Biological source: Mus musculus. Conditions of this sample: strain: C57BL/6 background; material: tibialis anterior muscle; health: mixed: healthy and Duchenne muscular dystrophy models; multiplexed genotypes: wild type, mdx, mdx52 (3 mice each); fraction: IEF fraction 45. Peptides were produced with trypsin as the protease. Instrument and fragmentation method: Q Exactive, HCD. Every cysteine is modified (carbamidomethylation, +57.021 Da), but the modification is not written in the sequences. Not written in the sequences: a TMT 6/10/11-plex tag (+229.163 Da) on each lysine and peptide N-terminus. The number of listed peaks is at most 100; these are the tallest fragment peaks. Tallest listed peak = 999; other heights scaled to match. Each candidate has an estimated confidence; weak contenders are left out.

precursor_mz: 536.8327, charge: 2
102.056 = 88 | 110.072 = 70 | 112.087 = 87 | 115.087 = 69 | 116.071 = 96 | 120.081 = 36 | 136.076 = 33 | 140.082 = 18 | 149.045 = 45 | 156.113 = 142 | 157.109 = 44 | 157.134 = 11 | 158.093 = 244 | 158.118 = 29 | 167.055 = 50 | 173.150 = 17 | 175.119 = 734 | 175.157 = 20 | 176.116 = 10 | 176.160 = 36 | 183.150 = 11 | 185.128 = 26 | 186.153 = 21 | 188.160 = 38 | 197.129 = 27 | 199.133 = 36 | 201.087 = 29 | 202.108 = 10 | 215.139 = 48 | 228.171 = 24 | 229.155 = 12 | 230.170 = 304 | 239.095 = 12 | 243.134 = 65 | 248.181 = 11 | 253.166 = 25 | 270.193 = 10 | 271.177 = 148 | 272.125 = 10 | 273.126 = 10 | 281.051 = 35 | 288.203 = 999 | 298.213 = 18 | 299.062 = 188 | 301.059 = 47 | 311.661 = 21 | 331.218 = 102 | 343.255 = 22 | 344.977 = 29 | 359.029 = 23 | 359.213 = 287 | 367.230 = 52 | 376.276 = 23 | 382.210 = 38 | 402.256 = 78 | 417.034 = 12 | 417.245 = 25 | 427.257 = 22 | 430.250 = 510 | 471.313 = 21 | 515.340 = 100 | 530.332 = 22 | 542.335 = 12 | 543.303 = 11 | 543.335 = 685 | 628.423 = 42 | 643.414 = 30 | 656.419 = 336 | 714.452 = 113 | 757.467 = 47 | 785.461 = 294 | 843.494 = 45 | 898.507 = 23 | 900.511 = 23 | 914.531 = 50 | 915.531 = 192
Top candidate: EAIIELR (almost certain, 99%)
Modified residues: only the fixed ones; Theoretical neutral mass: 1071.6491 Da; Intensity explained: 75%; Source protein: RalA-binding protein 1 (Ralbp1, Q62172); Taxon: Mus musculus; Neutral mass: 1071.651 Da; Stretches of unproven order: none
Interpreted peaks: 288.203 -> y2, 175.119 -> y1, 543.335 -> b3, 430.250 -> b2, 656.419 -> b4, 230.170 -> whole tag, 785.461 -> b5, 359.213 -> b1, 158.093 -> y1-NH3, 271.177 -> y2-NH3, 714.452 -> y6, 331.218 -> a1, 515.340 -> a3, 102.056 -> immonium E, 112.087 -> immonium R-NH3, 402.256 -> a2, 243.134 -> internal IE, 215.139 -> internal IE-CO, 757.467 -> a5, 157.109 -> y1-H2O, 628.423 -> a4, 643.414 -> y5, 185.128 -> internal AI, 417.245 -> y3, 530.332 -> y4, 427.257 -> internal AIIE, 298.213 -> internal AII, 157.134 -> internal AI-CO, 270.193 -> y2-H2O